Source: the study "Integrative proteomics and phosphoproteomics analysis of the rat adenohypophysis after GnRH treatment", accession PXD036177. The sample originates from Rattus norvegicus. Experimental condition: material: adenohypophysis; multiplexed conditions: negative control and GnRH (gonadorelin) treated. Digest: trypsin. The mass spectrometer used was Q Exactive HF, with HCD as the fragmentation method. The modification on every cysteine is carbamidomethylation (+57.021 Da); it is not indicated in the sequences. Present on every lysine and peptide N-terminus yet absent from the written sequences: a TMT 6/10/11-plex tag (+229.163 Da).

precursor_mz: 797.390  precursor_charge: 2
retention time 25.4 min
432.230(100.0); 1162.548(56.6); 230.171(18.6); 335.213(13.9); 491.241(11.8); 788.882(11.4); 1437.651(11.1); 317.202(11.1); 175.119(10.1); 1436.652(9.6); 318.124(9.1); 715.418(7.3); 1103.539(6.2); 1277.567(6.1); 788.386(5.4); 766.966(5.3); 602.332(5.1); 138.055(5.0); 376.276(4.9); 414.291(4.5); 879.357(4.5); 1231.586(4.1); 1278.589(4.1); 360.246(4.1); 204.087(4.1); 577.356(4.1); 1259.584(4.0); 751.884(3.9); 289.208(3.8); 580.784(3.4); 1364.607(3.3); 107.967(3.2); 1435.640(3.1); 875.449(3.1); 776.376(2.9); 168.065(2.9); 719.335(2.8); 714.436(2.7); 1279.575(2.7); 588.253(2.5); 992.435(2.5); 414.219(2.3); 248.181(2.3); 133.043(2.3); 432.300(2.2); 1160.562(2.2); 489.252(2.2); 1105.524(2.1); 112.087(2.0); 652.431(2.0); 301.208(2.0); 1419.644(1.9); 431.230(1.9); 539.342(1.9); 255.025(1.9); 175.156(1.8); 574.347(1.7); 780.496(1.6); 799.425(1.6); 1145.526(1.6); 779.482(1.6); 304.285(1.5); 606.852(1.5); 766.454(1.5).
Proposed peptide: SN(deam)GLICGGNGVCR (prob. 0.99)
Chemical formula: C60[13C]4H109N20[15N]O22S2 | Calculated monoisotopic mass: 1592.7602 Da | Backbone bonds with an ion: 9 of 12 | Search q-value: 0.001 | Source protein: Integrin beta-1 (Itgb1, P49134) | Taxon: Rattus norvegicus | Measured neutral mass: 1592.765 Da | Residues the ladder does not order: G7-N9, V11-C12
Identified fragments: 432.23 -> b2; 1162.55 -> y11; 230.17 -> tag ion; 491.24 -> y4; 788.88 -> parent-NH3²⁺; 317.20 -> b1; 175.12 -> y1; 318.12 -> y2-NH3; 715.42 -> b5; 1103.54 -> b9; 1277.57 -> y12; 788.39 -> parent-H2O²⁺; 602.33 -> b4; 879.36 -> y8; 289.21 -> a1; 875.45 -> b6; 719.34 -> y7; 588.25 -> y5-NH3; 992.44 -> y9; 414.22 -> b2-H2O; 133.04 -> Imm-C(cam); 1160.56 -> b10; 489.25 -> b3; 1105.52 -> y10; 112.09 -> Imm-R-NH3; 1419.64 -> b12; 1145.53 -> y11-NH3